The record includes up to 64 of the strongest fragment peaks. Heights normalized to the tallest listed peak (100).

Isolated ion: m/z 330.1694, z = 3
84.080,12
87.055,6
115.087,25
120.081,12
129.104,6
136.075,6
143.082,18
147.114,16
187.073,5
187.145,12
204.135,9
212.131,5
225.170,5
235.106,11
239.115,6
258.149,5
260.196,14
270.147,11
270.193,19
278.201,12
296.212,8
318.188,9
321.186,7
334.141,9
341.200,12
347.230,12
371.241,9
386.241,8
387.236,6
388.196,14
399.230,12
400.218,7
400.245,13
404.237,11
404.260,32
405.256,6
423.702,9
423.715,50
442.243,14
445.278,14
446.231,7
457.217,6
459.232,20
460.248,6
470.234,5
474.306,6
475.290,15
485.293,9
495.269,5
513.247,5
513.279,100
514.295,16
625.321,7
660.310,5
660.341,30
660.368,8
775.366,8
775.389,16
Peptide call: AAADFATHGK
Certainty: probable, 90%
Also possible: none
Formula: C43H65N13O14
Calculated monoisotopic mass: 987.4774 Da
Cleavages seen: 9 of 9
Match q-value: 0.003
Organism: Homo sapiens
Observed mass: 987.486 Da
Peaks accounted for:
| m/z | ion |
|---|---|
| 513.279 | y5 |
| 423.715 | y8++ |
| 660.341 | y6 |
| 115.087 | a2 |
| 459.232 | y9++ |
| 143.082 | b2 |
| 147.114 | y1 |
| 388.196 | y7++ |
| 442.243 | y4 |
| 120.081 | F immonium |
| 84.080 | K-NH3 immonium |
| 341.200 | y3 |
| 204.135 | y2 |
| 334.141 | internal-ADF |
| 775.366 | y7 |
| 129.104 | y1-H2O |
| 239.115 | internal-TH |
| 187.073 | internal-AD |
| 495.269 | y5-H2O |

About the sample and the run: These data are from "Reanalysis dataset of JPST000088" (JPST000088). The sample material stems from Homo sapiens. The protease here was trypsin. Instrument for these spectra: TripleTOF 5600.